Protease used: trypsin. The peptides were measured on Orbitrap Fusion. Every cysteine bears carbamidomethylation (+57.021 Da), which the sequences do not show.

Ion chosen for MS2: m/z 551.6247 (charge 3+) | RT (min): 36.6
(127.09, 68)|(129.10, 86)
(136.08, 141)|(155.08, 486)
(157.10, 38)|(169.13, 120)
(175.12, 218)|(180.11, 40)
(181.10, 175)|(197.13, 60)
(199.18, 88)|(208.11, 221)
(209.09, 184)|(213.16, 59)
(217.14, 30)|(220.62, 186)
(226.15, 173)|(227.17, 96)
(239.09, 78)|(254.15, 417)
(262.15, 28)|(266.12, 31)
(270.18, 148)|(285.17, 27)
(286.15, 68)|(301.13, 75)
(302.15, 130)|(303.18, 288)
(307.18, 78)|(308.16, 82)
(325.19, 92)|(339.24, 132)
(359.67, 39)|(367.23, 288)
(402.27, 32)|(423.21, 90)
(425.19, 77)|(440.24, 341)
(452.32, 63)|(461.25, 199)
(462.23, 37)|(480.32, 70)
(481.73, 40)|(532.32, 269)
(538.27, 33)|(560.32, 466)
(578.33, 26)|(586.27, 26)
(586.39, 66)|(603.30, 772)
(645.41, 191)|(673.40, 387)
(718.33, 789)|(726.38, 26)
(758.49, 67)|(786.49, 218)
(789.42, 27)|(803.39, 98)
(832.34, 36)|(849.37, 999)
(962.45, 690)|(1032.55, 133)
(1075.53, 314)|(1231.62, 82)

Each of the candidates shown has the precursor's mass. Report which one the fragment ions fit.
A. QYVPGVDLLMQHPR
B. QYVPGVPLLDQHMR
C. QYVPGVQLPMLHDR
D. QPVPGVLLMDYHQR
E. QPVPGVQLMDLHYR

Answer: D (QPVPGVLLMDYHQR).

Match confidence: high
Ions assigned:
| m/z | ion |
|---|---|
| 127.09 | int(PG-CO) |
| 129.10 | int(GV-CO) |
| 136.08 | imm. Y |
| 155.08 | int(PG) |
| 157.10 | int(GV) |
| 169.13 | int(PV-CO) |
| 175.12 | y1 |
| 197.13 | int(PV) |
| 199.18 | int(LL-CO) |
| 208.11 | b2-H2O |
| 209.09 | b2-NH3 |
| 213.16 | int(VL) |
| 220.62 | y3²⁺ |
| 227.17 | int(LL) |
| 254.15 | int(VPG) |
| 266.12 | int(HQ) |
| 270.18 | int(GVL) |
| 285.17 | y2-H2O |
| 286.15 | y2-NH3 |
| 301.13 | int(YH) |
| 302.15 | y4²⁺ |
| 303.18 | y2 |
| 307.18 | b3-H2O |
| 308.16 | b3-NH3 |
| 325.19 | b3 |
| 359.67 | y5²⁺ |
| 367.23 | int(PGVL) |
| 423.21 | y3-NH3 |
| 425.19 | y6²⁺ |
| 440.24 | y3 |
| 461.25 | b5-H2O |
| 462.23 | b5-NH3 |
| 480.32 | int(PGVLL) |
| 481.73 | y7²⁺ |
| 538.27 | y8²⁺ |
| 560.32 | b6-H2O |
| 578.33 | b6 |
| 586.27 | y4-NH3 |
| 603.30 | y4 |
| 673.40 | b7-H2O |
| 718.33 | y5 |
| 786.49 | b8-H2O |
| 832.34 | y6-NH3 |
| 849.37 | y6 |
| 962.45 | y7 |
| 1032.55 | b10-H2O |
| 1075.53 | y8 |
| 1231.62 | y10 |